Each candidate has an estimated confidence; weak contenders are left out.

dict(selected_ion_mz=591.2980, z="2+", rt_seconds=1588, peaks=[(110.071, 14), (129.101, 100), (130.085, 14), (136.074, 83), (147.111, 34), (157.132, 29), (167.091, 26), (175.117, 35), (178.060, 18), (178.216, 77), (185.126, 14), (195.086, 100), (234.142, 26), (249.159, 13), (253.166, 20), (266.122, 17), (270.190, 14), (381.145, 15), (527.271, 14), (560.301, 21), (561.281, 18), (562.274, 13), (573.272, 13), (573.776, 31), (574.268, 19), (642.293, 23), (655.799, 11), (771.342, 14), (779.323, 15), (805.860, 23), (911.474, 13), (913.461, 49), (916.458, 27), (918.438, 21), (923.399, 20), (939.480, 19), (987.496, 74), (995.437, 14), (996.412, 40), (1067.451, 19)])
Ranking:
  GHADQLGDQLK - 99%
PTMs: none | Calculated mass: 1180.5836 Da | Precursor error: -1.9 ppm | Cleavages seen: 5 of 10 | Protein match: Sphingosine-1-phosphate transporter SPNS2 (SPNS2, Q8IVW8) | Residues: 287-297 | Organism: Homo sapiens | Observed mass: 1180.581 Da
Interpreted peaks: 129.101 -> y1-H2O, 195.086 -> b2, 987.496 -> y9, 147.111 -> y1, 916.458 -> y8, 167.091 -> a2, 560.301 -> y5, 266.122 -> b3, 381.145 -> b4, 110.071 -> H immonium, 130.085 -> y1-NH3

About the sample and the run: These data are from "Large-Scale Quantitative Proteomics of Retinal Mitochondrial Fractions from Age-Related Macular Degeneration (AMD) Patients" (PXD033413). Derived from Homo sapiens. Sample conditions: material: retinal pigment epithelium, organelle-enriched fraction; clinical group: no AMD (Minnesota Grading System stage 1). Proteolytic enzyme: trypsin. Instrument used: Orbitrap Fusion Lumos.